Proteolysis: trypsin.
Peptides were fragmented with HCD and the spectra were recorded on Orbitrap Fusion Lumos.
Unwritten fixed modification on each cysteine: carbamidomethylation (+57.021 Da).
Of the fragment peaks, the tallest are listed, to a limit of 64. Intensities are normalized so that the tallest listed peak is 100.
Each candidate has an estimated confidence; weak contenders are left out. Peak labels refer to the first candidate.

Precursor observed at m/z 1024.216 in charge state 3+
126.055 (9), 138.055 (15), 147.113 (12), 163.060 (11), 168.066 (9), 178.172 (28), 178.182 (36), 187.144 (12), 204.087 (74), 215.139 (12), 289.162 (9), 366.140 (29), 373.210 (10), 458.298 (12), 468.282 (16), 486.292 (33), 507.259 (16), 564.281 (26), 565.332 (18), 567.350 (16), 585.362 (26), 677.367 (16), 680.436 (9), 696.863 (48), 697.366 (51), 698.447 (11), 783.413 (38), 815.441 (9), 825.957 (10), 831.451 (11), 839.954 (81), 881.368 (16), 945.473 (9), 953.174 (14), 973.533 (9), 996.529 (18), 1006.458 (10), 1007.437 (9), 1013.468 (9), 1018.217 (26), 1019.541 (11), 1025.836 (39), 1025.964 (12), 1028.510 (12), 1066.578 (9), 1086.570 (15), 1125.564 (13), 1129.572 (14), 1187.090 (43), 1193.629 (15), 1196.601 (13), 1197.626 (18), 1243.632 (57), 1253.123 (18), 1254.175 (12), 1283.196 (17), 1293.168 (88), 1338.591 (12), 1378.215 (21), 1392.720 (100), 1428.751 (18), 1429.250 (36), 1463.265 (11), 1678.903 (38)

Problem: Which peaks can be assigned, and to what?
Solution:
147.11 → y1 +K
507.26 → y4 +SCI
564.28 → y5 +G
677.37 → y6 +I
1125.56 → y10
1196.60 → y11 +A
1392.72 → y13 +PV
696.86 → y13++
1187.09 → y23++
1243.63 → y24++ +I
1293.17 → y25++ +V
1378.22 → y27++ +GI
1428.75 → y28++ +T
215.14 → b2 +TL
373.21 → b4 +TG
486.29 → b5 +I
585.36 → b6 +V
698.45 → b7 +I
1129.57 → b12
783.41 → b16++
1678.90 → b17 +I
839.95 → b17++
973.53 → b20++ +PVA
1197.63 → b24++
1254.18 → b25++ +I
468.28 → b5-H2O
567.35 → b6-H2O
680.44 → b7-H2O
187.14 → a2
458.30 → a5
697.37 → y13++ isotope
1429.25 → y28++ isotope

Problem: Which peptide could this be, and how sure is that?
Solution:
  TLTGIVIDSGDGVTHVIPVAEGYVIGSCIK: 99%